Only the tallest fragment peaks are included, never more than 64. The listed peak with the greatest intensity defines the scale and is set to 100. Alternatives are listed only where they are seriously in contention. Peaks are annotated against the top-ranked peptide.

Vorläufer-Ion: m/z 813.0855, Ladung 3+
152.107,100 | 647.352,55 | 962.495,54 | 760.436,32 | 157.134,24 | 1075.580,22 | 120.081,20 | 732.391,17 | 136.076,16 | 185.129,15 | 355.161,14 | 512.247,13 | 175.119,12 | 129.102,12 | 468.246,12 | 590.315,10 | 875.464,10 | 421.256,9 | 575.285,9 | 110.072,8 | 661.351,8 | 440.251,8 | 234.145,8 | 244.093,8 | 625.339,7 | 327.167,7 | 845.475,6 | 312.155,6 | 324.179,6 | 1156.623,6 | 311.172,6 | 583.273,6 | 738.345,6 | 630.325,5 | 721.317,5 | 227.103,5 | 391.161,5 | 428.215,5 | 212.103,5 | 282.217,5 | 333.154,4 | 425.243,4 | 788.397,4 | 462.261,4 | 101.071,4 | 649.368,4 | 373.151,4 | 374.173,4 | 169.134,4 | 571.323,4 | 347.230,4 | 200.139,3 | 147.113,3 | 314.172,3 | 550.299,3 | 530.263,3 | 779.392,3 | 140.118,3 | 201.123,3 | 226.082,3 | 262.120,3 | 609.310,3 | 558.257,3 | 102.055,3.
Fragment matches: 102.055 (E immonium) | 120.081 (F immonium) | 136.076 (Y immonium) | 157.134 (a(2)+) | 175.119 (y(1)+) | 185.129 (b(2)+) | 201.123 (int IS) | 226.082 (int EN-H2O) | 227.103 (int PE) | 244.093 (int EN) | 262.120 (int NF) | 311.172 (int NK(cr)) | 314.172 (b(3)+) | 324.179 (y(5)++) | 373.151 (int ENF-H2O) | 374.173 (int PEF) | 391.161 (int ENF) | 421.256 (y(3)+) | 428.215 (b(4)+) | 512.247 (int SNNK(cr)) | 550.299 (y(4)+) | 558.257 (b(5)-NH3+) | 575.285 (b(5)+) | 630.325 (y(5)-NH3+) | 647.352 (y(5)+) | 721.317 (b(6)-NH3+) | 738.345 (b(6)+) | 760.436 (y(6)+) | 875.464 (y(7)+) | 962.495 (y(8)+) | 1075.580 (y(9)+)
First choice: AIENFYISNNK(cr)ISDIPEFVR (confident)
Elemental formula: C112H169N27O34
Theoretical neutral mass: 2436.2325 Da
Precursor error: +0.9 ppm
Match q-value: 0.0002
Taxon: Escherichia coli
Neutral mass: 2436.235 Da
Residues the ladder does not order: A1-I2, I7-K11, F18-V19

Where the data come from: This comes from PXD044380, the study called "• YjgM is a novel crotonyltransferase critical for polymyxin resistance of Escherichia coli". Material from Escherichia coli was analysed. Recorded for this sample: material: whole-cell protein; genotype: wild type; extract: crotonyl-lysine peptide enrichment. The proteins underwent trypsin digestion. Data were collected with HCD fragmentation on Q Exactive.